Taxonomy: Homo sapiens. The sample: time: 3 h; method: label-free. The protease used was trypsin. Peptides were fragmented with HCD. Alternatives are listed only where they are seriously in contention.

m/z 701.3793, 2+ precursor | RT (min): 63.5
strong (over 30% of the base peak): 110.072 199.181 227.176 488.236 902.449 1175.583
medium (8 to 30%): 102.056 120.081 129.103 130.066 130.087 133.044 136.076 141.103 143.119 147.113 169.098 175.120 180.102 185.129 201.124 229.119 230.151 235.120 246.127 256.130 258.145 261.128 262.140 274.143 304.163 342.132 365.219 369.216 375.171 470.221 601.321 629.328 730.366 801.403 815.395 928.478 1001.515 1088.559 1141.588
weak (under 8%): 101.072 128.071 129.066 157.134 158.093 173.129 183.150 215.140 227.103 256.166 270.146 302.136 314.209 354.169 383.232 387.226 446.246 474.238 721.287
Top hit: LLSSVTAELPEDK (99%)
Modified residues: none; Molecular formula: C61H104N14O23; Monoisotopic mass: 1400.7399 Da; Mass error: +3.0 ppm; Organism: Homo sapiens; Neutral mass: 1400.744 Da; Order taken from the database: P10-E11
Identified fragments:
147.11,y1
262.14,y2
488.24,y4
601.32,y5
730.37,y6
801.40,y7
902.45,y8
1001.52,y9
1088.56,y10
1175.58,y11
227.18,b2
314.21,b3
129.10,y1-H2O
130.09,y1-NH3
383.23,b4-H2O
199.18,a2
173.13,internal LS-CO
201.12,internal LS
227.10,internal PE
256.13,internal SSV-H2O
274.14,internal SSV
302.14,internal TAE
342.13,internal PED
387.23,internal LSSV
102.06,immonium E